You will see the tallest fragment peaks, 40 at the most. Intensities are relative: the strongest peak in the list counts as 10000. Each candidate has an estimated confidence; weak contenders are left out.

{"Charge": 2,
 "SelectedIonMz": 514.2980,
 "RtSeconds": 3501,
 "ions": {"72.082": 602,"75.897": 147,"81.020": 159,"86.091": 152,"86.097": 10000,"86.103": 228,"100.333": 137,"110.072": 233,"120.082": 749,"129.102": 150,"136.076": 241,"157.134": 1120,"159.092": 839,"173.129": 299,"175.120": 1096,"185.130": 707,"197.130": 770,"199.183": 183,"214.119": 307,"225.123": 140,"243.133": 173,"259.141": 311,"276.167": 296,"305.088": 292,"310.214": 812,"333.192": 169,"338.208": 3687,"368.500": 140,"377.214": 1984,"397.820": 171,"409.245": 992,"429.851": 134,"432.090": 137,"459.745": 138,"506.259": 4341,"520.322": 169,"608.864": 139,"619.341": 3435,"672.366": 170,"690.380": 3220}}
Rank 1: (-17.03)-QIIALETTR
Est. probability: 90%
Precursor mass error: +10.2 ppm
Species: Sordaria macrospora
Order not fixed by the main ion series: Q1-I2
Assignments:
ion	m/z
y1 +R	175.120
y2 +T	276.167
y3 +T	377.214
y4 +E	506.259
y5 +L	619.341
y6 +A	690.380
b2 +(-17.03)-QI	225.123
b3 +I	338.208
b4 +A	409.245
y2-17	259.141
y6-18	672.366
a2	197.130
a3	310.214
int IA-28	157.134
int IA	185.130
int LE	243.133
imm. L/I	86.097

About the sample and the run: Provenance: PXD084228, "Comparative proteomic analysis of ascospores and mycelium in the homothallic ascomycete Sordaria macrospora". Sample: Sordaria macrospora. The proteins underwent trypsin digestion. Acquisition details: instrument Q Exactive HF, fragmentation HCD.